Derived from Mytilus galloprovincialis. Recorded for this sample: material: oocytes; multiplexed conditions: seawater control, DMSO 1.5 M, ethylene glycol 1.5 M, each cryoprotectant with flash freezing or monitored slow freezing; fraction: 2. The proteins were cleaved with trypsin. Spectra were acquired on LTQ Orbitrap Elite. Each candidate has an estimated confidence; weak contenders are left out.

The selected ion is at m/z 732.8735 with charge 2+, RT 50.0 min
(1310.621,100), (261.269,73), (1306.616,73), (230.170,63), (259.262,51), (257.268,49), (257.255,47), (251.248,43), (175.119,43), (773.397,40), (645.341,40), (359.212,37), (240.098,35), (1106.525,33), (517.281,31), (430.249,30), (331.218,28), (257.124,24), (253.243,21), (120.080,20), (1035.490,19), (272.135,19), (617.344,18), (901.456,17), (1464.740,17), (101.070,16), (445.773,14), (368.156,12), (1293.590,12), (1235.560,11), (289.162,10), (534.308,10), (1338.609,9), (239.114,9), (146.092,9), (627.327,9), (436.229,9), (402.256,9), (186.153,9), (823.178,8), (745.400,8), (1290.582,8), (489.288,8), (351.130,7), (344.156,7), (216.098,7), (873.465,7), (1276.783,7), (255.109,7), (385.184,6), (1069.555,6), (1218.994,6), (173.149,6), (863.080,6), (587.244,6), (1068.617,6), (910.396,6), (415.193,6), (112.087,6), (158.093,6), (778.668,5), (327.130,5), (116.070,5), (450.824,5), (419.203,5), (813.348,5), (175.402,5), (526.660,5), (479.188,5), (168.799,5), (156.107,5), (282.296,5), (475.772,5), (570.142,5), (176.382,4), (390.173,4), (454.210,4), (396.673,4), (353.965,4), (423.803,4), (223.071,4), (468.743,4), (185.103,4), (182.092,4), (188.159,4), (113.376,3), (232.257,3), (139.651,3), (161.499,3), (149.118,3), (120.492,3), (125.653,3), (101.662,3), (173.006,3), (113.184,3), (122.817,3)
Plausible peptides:
* (tmt)-EASQQQQFNR (99%)
Modified residues: a TMT 6/10/11-plex tag on the N-terminus; Chemical formula: C58[13C]4H98N19[15N]O21; Theoretical neutral mass: 1463.7320 Da; Mass error: +0.3 ppm; Share of listed intensity explained: 40%; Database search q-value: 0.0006; Measured neutral mass: 1463.732 Da; Residues whose order the peaks leave open: none
Fragment assignments: 175.119 y1, 289.162 y2, 436.229 y3, 1035.490 y8, 1106.525 y9, 359.212 b1, 430.249 b2, 517.281 b3, 645.341 b4, 773.397 b5, 901.456 b6, 158.093 y1-NH3, 272.135 y2-NH3, 419.203 y3-NH3, 627.327 b4-H2O, 331.218 a1, 402.256 a2, 489.288 a3, 617.344 a4, 745.400 a5, 873.465 a6, 1464.740 precursor, 344.156 int SQQ, 385.184 int QQQ, 415.193 int ASQQ, 101.070 immonium Q, 112.087 immonium R-NH3, 120.080 immonium F, 230.170 tag ion